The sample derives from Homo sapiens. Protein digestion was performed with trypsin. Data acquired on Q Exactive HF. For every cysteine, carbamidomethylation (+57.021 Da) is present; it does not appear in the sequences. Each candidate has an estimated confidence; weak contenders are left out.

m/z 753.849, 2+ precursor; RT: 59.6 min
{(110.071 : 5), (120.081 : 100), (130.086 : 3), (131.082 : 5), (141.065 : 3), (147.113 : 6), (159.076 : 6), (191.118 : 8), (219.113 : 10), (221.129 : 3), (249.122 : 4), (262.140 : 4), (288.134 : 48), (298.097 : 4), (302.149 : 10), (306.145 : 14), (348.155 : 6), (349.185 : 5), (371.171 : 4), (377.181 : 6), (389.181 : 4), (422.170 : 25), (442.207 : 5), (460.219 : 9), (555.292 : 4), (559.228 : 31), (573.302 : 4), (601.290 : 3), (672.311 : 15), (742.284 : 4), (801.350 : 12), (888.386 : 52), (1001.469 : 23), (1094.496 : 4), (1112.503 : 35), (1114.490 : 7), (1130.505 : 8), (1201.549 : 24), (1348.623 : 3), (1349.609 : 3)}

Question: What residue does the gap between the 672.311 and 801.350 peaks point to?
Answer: The interval measures 129.039 and matches glutamate (E), residue mass 129.043.

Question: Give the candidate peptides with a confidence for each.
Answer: GTFAT(fo)LSELHCDK - 90%

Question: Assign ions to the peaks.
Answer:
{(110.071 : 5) imm H, (120.081 : 100) imm F, (130.086 : 3) y1-NH3, (131.082 : 5) a2, (141.065 : 3) b2-H2O, (147.113 : 6) y1, (159.076 : 6) b2, (191.118 : 8) int. FA-CO, (219.113 : 10) int. FA, (221.129 : 3) int. TF-CO, (249.122 : 4) int. TF, (262.140 : 4) y2, (288.134 : 48) b3-H2O, (298.097 : 4) int. HC, (302.149 : 10) unknown, (306.145 : 14) b3, (348.155 : 6) int. FAT(fo), (349.185 : 5) a4, (371.171 : 4) unknown, (377.181 : 6) b4, (389.181 : 4) unknown, (422.170 : 25) y3, (442.207 : 5) unknown, (460.219 : 9) unknown, (555.292 : 4) unknown, (559.228 : 31) y4, (573.302 : 4) unknown, (601.290 : 3) unknown, (672.311 : 15) y5, (742.284 : 4) unknown, (801.350 : 12) y6, (888.386 : 52) y7, (1001.469 : 23) y8, (1094.496 : 4) unknown, (1112.503 : 35) y9-H2O, (1114.490 : 7) unknown, (1130.505 : 8) y9, (1201.549 : 24) y10, (1348.623 : 3) y11, (1349.609 : 3) unknown}

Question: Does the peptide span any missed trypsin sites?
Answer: No missed sites.

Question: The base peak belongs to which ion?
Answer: m/z 120.081 represents imm F, namely the immonium ion of phenylalanine.

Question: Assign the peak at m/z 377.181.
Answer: That peak, m/z 377.181, is b4: the first 4 residues (GTFA), charge 1+.